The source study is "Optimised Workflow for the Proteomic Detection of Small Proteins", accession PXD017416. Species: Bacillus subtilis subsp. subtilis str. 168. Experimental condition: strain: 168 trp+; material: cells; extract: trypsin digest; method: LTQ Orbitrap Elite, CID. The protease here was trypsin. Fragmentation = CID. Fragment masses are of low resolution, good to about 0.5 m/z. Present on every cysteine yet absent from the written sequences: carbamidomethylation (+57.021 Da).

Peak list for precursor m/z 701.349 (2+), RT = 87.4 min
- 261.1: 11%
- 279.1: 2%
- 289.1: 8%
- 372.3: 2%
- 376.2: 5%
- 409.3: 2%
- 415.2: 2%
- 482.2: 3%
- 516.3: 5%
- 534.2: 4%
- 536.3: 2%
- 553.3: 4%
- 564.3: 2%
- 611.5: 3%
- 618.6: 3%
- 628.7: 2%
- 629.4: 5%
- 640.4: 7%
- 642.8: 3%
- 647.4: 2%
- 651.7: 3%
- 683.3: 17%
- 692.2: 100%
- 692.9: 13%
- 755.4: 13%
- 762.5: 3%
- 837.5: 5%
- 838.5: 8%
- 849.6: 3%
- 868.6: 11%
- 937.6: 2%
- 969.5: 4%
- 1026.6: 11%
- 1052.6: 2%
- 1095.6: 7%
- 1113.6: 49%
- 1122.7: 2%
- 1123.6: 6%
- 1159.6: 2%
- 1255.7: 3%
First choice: [+26.0157]-VYSGTLDSGSYVK (50%); alternatively other (50%)
Peak assignments: 261.1: a2, 289.1: b2, 376.2: b3, 409.3: y3, 415.2: b4-H2O, 516.3: b5-H2O, 534.2: b5, 536.3: y5-NH3, 553.3: y5, 629.4: b6-H2O, 640.4: y6, 647.4: b6, 692.2: precursor-H2O^2+, 755.4: y7, 762.5: b7, 849.6: b8, 868.6: y8, 969.5: y9, 1026.6: y10, 1095.6: y11-H2O, 1113.6: y11, 1255.7: b12